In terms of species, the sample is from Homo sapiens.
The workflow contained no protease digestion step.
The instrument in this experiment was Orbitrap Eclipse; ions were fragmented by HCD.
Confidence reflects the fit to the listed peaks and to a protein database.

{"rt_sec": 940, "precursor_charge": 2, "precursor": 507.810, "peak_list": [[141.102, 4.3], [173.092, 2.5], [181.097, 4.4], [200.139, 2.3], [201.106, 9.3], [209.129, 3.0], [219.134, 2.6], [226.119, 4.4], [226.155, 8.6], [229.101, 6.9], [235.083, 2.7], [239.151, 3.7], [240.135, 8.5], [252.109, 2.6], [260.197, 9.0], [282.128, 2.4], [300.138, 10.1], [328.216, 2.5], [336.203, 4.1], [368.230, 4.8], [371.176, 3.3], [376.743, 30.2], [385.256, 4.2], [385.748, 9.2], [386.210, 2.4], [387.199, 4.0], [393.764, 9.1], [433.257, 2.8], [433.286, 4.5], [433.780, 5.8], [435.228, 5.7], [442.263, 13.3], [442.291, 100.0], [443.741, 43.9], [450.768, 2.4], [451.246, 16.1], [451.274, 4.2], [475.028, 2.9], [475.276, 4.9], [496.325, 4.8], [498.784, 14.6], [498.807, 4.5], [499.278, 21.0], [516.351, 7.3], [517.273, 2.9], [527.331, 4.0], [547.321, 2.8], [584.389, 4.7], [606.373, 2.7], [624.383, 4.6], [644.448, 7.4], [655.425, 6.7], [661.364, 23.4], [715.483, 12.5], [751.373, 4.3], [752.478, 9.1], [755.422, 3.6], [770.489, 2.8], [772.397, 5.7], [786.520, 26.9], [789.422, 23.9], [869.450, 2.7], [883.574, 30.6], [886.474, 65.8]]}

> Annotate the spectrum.
260.197 -> y2; 516.351 -> y4; 644.448 -> y5; 715.483 -> y6; 786.520 -> y7; 393.764 -> y7^2; 883.574 -> y8; 442.291 -> y8^2; 229.101 -> b2; 300.138 -> b3; 371.176 -> b4; 755.422 -> b7; 442.263 -> b8^2; 433.780 -> y8-NH3^2; 282.128 -> b3-H2O; 433.257 -> b8-H2O^2; 201.106 -> a2; 498.807 -> p-H2O^2; 200.139 -> internal-AK; 240.135 -> internal-PAA; 368.230 -> internal-PAAK; 385.256 -> internal-KKQ; 496.325 -> internal-PAAKK; 624.383 -> internal-PAAKKQ

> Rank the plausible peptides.
#1 MPAAKKQKL [99%]

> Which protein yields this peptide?
Polycomb protein EED (EED, O75530), residues 15 to 23.

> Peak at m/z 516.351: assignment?
m/z 516.351: y4, the last 4 residues (KQKL), charge 1+.

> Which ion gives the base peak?
Ion y8^2 is the peak at m/z 442.291: the last 8 residues (PAAKKQKL), charge 2+.